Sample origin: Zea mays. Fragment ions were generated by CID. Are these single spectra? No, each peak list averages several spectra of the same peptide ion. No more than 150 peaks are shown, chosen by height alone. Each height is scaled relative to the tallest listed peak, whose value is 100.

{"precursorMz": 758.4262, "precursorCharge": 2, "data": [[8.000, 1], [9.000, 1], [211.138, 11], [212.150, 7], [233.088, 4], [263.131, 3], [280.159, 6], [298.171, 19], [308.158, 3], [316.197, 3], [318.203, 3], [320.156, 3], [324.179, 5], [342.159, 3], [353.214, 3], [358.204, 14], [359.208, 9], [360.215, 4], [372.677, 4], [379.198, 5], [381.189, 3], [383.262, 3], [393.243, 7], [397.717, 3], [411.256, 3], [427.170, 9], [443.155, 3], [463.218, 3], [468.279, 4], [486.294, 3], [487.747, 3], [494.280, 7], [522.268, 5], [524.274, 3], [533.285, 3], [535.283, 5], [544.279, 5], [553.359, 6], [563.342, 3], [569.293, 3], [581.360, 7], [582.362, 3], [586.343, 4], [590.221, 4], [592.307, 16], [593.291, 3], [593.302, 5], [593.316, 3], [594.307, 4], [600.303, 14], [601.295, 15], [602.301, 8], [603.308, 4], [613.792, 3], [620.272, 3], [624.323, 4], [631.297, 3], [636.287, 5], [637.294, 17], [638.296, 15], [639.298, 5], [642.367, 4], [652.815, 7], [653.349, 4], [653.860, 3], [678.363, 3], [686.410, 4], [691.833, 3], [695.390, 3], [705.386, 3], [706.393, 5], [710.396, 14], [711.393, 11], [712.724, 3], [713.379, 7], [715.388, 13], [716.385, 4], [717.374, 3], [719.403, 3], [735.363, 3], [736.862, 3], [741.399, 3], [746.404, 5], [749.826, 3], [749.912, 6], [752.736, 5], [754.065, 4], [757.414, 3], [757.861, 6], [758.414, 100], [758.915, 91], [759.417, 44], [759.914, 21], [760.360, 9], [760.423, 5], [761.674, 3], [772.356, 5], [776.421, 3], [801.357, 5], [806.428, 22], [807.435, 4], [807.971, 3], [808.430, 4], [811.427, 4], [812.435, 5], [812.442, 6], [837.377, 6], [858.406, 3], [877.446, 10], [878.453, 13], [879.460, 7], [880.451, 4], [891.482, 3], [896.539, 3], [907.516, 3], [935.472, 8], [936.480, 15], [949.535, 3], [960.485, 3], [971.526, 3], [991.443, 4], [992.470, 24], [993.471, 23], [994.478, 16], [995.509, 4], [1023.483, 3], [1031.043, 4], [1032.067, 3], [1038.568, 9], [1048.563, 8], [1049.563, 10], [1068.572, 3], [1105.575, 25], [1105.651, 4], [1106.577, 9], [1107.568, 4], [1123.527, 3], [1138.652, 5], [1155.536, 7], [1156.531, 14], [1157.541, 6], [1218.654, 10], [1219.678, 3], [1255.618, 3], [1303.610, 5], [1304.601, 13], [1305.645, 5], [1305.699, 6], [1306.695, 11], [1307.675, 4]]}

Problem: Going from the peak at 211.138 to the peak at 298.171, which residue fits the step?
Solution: A residue mass of 87.032, that of serine (S), matches the observed gap of 87.033.

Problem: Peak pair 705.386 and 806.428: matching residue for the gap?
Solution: Peak-to-peak difference 101.042; matches threonine (T), residue mass 101.048.

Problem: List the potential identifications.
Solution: PLSLGLETLGGVMTK (prob. 99%)

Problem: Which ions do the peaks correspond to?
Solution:
b2: 211.14
b3-H2O: 280.16
b3: 298.17
y3: 379.20
a4: 383.26
b4-H2O: 393.24
b4: 411.26
b5: 468.28
y5: 535.28
y11-H2O^2+: 544.28
a6: 553.36
b6-H2O: 563.34
b6: 581.36
b6 iso1: 582.36
y6: 592.31
y6 iso1: 593.30
y6 iso1: 593.32
y6 iso2: 594.31
y13^2+: 653.35
y13^2+ iso1: 653.86
y7: 705.39
b7: 710.40
b7 iso1: 711.39
parent-NH3^2+: 749.91
parent^2+: 758.41
parent^2+ iso1: 758.92
parent^2+ iso2: 759.42
parent^2+ iso3: 759.91
y8: 806.43
y8 iso1: 807.44
y8 iso2: 808.43
b8: 811.43
y9: 935.47
b11: 1038.57
y10: 1048.56
y10 iso1: 1049.56
y11: 1105.58
y11 iso1: 1106.58
y11 iso2: 1107.57
y12: 1218.65
y13: 1305.70

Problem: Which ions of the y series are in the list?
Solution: y3, y5, y6, y7, y8, y9, y10, y11, y12 and y13.

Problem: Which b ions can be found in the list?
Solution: b2, b3, b4, b5, b6, b7, b8 and b11.

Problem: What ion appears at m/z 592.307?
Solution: The peak at m/z 592.307 is y6: the last 6 residues (GGVMTK), charge 1+.